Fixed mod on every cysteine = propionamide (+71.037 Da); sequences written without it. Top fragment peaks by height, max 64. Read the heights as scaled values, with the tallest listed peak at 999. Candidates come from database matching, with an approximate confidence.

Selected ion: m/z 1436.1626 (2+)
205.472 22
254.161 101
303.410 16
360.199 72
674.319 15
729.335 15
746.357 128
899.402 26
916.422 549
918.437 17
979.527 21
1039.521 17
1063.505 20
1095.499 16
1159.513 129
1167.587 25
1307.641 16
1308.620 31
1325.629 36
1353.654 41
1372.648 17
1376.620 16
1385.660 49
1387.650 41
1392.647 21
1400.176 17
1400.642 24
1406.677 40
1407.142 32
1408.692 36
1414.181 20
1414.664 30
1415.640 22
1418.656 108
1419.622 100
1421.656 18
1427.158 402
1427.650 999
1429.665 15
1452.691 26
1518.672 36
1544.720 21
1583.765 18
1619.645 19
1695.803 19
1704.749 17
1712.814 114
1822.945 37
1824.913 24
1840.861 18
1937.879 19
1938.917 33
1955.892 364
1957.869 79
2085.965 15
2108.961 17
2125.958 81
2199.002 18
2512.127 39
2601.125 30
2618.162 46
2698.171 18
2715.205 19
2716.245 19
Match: RPQYSNPPVQGEVMEGADNQGAGEQGR
Match confidence: 90%
Runners-up: none
PTMs: none | Molecular formula: C117H183N39O44S | Precursor mass error: +3.6 ppm | Source protein: Y-box-binding protein 1 (YBX1, P67809) | Location: 205-231 | Protein's organism: Homo sapiens | Neutral mass: 2870.311 Da
Annotation:
precursor-NH3++	1427.65
y9	916.42
precursor-H2O++	1427.16
b18	1955.89
y12	1159.51
b6	746.36
b15	1712.81
b2	254.16
y21	2125.96
y3	360.20
y25	2618.16
b12	1353.65
b24	2512.13
y15	1518.67
y25-NH3	2601.13
y9-NH3	899.40
b10	1167.59
y26	2715.21
b18-H2O	1937.88
y26-NH3	2698.17
b14	1583.77
b17	1840.86
b9	1039.52
b6-NH3	729.34
y7	674.32

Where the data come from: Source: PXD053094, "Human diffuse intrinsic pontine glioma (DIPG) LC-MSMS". Sample source (organism): Homo sapiens. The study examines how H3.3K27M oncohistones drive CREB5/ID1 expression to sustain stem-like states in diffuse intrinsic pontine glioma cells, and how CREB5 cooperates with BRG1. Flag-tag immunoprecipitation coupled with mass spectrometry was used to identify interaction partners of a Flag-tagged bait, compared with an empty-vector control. Experimental condition: material: anti-Flag immunoprecipitate from whole-cell lysate; extract: Flag affinity pull-down, SDS-PAGE gel bands. The sample was digested using trypsin. Instrument = Q Exactive HF; fragmentation = HCD.